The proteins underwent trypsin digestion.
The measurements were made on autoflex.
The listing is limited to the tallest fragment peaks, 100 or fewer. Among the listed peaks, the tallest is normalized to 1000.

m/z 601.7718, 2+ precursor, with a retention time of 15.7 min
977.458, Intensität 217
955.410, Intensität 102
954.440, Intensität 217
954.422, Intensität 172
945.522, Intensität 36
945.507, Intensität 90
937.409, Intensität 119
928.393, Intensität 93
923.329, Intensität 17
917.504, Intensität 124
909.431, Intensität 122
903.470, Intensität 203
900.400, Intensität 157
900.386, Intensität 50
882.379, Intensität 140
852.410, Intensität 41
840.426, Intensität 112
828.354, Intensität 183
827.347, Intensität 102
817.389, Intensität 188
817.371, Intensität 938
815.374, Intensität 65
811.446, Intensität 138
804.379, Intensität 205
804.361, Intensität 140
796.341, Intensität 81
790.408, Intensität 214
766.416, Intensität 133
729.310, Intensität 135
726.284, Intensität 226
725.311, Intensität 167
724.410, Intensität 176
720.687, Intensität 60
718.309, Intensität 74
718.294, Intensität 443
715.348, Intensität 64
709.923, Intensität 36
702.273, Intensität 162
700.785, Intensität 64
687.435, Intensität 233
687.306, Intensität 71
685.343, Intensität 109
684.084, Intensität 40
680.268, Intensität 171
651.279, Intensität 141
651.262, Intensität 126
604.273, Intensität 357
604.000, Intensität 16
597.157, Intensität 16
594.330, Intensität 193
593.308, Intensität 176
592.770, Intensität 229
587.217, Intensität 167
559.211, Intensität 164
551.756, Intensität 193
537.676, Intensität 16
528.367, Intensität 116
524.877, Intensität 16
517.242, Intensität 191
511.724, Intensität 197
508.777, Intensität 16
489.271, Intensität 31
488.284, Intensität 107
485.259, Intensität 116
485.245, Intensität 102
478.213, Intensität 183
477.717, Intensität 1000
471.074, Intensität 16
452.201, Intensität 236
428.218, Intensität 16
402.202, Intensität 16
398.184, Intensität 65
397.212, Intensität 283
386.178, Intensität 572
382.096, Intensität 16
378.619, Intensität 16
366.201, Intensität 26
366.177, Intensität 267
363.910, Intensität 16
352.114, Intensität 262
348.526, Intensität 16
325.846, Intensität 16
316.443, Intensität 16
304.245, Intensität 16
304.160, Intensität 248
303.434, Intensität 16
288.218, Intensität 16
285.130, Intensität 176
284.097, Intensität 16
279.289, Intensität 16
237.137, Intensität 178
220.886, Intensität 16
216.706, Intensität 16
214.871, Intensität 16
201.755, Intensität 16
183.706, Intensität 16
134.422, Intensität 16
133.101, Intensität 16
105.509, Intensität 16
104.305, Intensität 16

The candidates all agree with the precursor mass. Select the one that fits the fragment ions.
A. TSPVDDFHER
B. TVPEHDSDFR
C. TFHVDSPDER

TFHVDSPDER, candidate C.

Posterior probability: 99%
Peak annotations:
* 304.160 = y2
* 386.178 = b3
* 477.717 = y8++
* 485.245 = b4
* 592.770 = parent-H2O++
* 687.306 = b6
* 718.294 = y6
* 817.371 = y7
* 937.409 = y8-NH3
* 954.422 = y8